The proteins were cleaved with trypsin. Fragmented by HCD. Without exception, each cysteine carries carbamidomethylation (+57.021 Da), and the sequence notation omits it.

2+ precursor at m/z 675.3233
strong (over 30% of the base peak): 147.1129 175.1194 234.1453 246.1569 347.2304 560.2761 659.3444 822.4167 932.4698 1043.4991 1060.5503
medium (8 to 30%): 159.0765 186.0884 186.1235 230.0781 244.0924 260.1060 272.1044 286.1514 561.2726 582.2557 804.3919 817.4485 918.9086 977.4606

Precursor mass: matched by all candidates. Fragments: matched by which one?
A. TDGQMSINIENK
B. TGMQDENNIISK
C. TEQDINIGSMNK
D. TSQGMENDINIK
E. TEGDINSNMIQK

TGMQDENNIISK, labeled B. Number of matched b and y ions: 2 for A, 6 for B, 2 for C, 1 for D and 2 for E.

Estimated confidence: confident
Peaks accounted for: 147.1129: y1; 234.1453: y2; 347.2304: y3; 817.4485: y7; 932.4698: y8; 159.0765: b2; 1043.4991: y9-NH3; 272.1044: b3-H2O